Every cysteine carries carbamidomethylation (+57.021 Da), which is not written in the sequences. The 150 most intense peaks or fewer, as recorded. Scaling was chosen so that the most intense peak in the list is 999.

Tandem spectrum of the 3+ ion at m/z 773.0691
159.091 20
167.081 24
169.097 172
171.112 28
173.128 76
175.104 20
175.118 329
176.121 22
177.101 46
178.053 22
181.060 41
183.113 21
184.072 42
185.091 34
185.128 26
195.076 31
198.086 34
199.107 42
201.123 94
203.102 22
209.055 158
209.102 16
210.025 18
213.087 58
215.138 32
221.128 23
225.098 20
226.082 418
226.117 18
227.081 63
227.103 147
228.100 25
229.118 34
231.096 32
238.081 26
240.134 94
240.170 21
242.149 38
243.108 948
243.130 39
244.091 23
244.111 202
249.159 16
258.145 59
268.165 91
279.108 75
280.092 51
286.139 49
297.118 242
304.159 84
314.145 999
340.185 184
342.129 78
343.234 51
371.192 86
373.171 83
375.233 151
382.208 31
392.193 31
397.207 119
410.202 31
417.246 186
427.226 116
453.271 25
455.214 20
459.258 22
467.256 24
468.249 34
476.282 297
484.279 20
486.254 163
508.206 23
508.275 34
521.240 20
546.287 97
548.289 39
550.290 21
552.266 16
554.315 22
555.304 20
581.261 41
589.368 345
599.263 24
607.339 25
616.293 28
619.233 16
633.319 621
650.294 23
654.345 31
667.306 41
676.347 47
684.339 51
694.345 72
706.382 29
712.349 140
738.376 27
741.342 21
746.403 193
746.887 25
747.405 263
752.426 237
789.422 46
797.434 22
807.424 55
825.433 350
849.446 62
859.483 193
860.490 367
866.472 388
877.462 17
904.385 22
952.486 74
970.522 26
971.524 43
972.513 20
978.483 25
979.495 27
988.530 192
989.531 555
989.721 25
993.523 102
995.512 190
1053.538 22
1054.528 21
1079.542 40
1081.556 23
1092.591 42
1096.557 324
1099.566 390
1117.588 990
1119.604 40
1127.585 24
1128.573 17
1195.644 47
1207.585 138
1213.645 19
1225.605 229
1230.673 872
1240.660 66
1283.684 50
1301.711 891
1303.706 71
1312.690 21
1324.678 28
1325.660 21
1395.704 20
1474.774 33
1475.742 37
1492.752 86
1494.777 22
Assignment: LSGLDPELPAVETENYLTSLR
Estimated probability: 99%
Elemental formula: C102H165N25O36
Theoretical neutral mass: 2316.1849 Da
Source protein: Ropporin-1-like protein (Ropn1l, Q9EQ00)
Residues: 175-195
Specificity: one end was not made by the enzyme
Order not fixed by the main ion series: L1-S2, L4-D5, P6-E7, S19-L20
Assignments: 175.118 y1, 375.233 y3, 476.282 y4, 589.368 y5, 752.426 y6, 866.472 y7, 995.512 y8, 1096.557 y9, 1225.605 y10, 1324.678 y11, 1395.704 y12, 1492.752 y13, 746.887 y13++, 201.123 b2, 258.145 b3, 486.254 b5, 712.349 b7, 825.433 b8, 993.523 b10, 1092.591 b11, 459.258 y4-NH3, 849.446 y7-NH3, 978.483 y8-NH3, 1079.542 y9-NH3, 1207.585 y10-H2O, 1475.742 y13-NH3, 738.376 y13-NH3++, 183.113 b2-H2O, 240.134 b3-H2O, 468.249 b5-H2O, 694.345 b7-H2O, 807.424 b8-H2O, 173.128 a2, 797.434 a8, 268.165 int(PAV), 286.139 int(GLD), 340.185 int(PEL), 342.129 int(DPE), 373.171 int(SGLD), 397.207 int(PAVE), 455.214 int(LDPE), 508.206 int(TENY), 508.275 int(PELPA), 607.339 int(PELPAV), 176.121 y1 M+1, 979.495 y8-NH3 M+1

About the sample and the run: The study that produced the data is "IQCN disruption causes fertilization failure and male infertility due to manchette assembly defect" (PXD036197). Material from Mus musculus was analysed. Recorded for this sample: strain: C57BL/6J; material: testis; time: 8 weeks of age; extract: calmodulin immunoprecipitation eluate. Proteolysis was carried out with trypsin. Instrument | Q Exactive HF. The peak lists were processed by MaxQuant, which moves fragments of known charge to their 1+ m/z.